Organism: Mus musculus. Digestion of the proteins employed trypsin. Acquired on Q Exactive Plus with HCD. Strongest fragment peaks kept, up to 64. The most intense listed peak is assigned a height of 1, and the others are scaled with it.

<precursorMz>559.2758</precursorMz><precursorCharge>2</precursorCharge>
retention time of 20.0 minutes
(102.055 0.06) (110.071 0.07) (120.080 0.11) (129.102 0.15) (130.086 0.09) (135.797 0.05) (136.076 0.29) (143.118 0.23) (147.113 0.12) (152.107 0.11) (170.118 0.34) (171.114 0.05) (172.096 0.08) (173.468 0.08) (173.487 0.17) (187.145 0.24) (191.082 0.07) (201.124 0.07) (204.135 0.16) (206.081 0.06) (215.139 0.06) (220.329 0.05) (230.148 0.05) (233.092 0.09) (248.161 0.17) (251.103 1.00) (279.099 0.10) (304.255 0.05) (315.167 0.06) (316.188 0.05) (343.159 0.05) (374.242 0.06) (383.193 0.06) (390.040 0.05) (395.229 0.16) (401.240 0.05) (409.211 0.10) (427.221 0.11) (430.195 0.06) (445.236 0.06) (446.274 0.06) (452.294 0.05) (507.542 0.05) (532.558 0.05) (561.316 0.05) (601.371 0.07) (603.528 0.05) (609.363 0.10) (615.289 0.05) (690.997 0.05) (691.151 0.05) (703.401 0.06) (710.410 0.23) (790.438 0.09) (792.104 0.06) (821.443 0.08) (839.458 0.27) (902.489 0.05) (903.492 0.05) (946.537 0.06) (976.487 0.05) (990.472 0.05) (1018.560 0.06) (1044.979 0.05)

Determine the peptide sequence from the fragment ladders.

The neutral mass calculated from the precursor m/z 559.2758 and charge 2+ is 1116.537 Da.

y series, reading in from the C-terminus, initial value water plus a proton (19.018):
y1 147.113: +128.095 = K
y2 248.161: +101.048 = T
y3 395.229: +147.068 = F
y? 609.363: +214.134 = a gap, perhaps L/I + T
y? 710.410: +101.047 = T
y? 839.458: +129.048 = E
MH+ - last y ion: 278.09 = a gap, perhaps D + Y, or M + M(+15.99)

So far the sequence reads {278.09}ET{214.134}FTK, with masses in place of the unread parts.

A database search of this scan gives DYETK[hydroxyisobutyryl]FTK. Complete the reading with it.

DY accounts for the 278.09 gap (calc. 278.090).
K[hydroxyisobutyryl] accounts for the 214.134 gap (calc. 214.132).
Its calculated mass is 1116.534 Da, and the precursor gives 1116.537.

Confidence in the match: 90%
Fragment matches:
- 251.103: a2
- 136.076: immonium Y
- 839.458: y6
- 710.410: y5
- 248.161: y2
- 395.229: y3
- 129.102: y1-H2O
- 147.113: y1
- 120.080: immonium F
- 609.363: y4
- 279.099: b2
- 130.086: y1-NH3
- 821.443: y6-H2O
- 102.055: immonium E
- 230.148: y2-H2O
- 316.188: internal TK[hydroxyisobutyryl]